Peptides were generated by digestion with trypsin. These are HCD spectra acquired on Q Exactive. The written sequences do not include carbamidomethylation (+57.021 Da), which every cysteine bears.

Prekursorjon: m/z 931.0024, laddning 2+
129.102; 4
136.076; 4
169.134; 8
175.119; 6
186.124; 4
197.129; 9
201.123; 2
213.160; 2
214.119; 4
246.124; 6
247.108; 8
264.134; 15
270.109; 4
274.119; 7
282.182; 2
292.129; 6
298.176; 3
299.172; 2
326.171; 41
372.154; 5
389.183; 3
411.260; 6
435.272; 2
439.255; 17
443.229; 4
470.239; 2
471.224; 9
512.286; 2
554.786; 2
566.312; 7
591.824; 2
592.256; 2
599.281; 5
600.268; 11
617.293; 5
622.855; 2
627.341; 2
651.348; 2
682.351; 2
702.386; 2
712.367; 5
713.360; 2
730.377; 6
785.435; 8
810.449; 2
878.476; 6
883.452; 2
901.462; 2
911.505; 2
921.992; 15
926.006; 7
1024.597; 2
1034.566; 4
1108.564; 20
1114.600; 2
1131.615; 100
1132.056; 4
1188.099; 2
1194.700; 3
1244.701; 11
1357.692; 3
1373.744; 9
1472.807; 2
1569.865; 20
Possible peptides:
  QYPVEIPGVSNLEFLR: 99%
PTMs: none
Chemical formula: C86H133N21O25
Share of listed intensity explained: 75%
Precursor neutral mass: 1859.990 Da
Cleavage: one end was not made by the enzyme
Order not fixed by the main ion series: Q1-Y2, G8-V9, S10-E13, F14-L15
Ions assigned: y10 1131.615; internal-PVE 326.171; y14 1569.865; internal-PVEI 439.255; a2 264.134; p-18^2 921.992; y11 1244.701; b5-17 600.268; internal-PV 197.129; y12 1373.744; b4-17 471.224; internal-PV-28 169.134; y14^2 785.435; b2-18 274.119; y10^2 566.312; b2 292.129; y7 878.476; y1 175.119; b6 730.377; b5-18 599.281; b3-17 372.154; b6-18 712.367; b5 617.293; Imm-Y 136.076; y9 1034.566; b3 389.183; y13 1472.807; b4-18 470.239; a6 702.386; y11^2 622.855; y3 435.272